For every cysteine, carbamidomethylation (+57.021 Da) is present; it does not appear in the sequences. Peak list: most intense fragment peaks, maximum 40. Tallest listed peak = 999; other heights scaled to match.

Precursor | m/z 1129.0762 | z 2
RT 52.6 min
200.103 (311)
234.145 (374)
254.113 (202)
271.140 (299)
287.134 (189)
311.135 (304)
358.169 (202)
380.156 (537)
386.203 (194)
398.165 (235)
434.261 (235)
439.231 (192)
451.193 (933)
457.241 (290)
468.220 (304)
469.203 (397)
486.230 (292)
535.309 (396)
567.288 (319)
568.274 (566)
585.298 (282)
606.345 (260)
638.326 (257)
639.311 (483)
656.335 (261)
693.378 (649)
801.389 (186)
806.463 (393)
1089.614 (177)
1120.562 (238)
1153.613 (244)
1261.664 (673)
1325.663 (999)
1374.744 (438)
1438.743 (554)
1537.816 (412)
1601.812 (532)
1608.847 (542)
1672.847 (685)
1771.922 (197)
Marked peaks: 234.145 [y2] | 434.261 [y4] | 535.309 [y5] | 606.345 [y6] | 693.378 [y7] | 806.463 [y8] | 1153.613 [y11] | 1325.663 [y13] | 1438.743 [y14] | 1601.812 [y15] | 1672.847 [y16] | 1771.922 [y17] | 200.103 [b2] | 271.140 [b3] | 486.230 [b6] | 585.298 [b7] | 656.335 [b8] | 1089.614 [y11-CH4SO] | 1261.664 [y13-CH4SO] | 1374.744 [y14-CH4SO] | 1537.816 [y15-CH4SO] | 1608.847 [y16-CH4SO] | 254.113 [b3-NH3] | 311.135 [b4-NH3] | 398.165 [b5-NH3] | 468.220 [b6-H2O] | 469.203 [b6-NH3] | 567.288 [b7-H2O] | 568.274 [b7-NH3] | 638.326 [b8-H2O] | 639.311 [b8-NH3] | 801.389 [b9-H2O] | 1120.562 [p-NH3(2+)] | 287.134 [internal-AAGS]
Leading candidate: QAAGSAVAYLGDTM(ox)VLSATTVSK
Confidence in the match: 0.99
Modified residues: oxidation on M14; Elemental formula: C96H161N25O35S; Intensity explained: 85%; Bonds covered: 14 of 22; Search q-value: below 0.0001; Organism: Frankia alni; Order not shown by the fragments: Q1-A2, G4-A6, G11-D12, T13-V15, T20-V21, S22-K23

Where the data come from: The material is from Frankia alni ACN14a. Sample conditions: strain: ACN14a. Protein cleavage by trypsin. The experiment used Q Exactive as its mass spectrometer.